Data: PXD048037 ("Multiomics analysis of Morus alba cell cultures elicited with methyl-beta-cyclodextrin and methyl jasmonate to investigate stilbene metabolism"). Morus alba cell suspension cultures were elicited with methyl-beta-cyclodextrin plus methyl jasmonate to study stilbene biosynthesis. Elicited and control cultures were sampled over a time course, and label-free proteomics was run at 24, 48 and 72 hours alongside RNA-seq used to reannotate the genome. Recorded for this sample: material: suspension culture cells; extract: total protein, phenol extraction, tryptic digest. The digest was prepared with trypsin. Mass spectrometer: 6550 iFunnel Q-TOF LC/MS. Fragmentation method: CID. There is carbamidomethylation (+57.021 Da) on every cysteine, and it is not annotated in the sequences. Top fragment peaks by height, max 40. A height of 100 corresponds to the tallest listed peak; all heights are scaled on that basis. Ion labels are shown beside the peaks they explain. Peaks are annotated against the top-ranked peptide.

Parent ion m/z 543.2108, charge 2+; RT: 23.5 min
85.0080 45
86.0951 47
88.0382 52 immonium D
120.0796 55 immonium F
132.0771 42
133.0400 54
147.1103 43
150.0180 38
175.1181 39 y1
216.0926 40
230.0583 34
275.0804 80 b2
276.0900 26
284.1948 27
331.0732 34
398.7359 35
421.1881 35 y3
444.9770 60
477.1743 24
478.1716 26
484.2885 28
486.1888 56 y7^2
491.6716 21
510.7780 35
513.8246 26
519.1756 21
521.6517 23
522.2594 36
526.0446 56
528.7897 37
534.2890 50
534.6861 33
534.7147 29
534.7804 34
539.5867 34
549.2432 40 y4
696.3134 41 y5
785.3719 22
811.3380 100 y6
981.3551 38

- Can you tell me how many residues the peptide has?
  Length: 8 residues.

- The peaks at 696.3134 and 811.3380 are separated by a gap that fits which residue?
  Gap of 115.0246 observed, consistent with residue mass 115.0269 for aspartate (D).

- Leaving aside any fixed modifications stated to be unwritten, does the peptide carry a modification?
  None.

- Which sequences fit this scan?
  NCDFQMDR, confident, 99%

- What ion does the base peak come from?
  The signal at m/z 811.3380 is annotated y6: the last 6 residues (DFQMDR), charge 1+.

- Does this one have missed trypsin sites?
  None were missed.

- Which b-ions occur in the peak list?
  b2.

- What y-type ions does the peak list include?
  y1, y3, y4, y5, y6 and y7.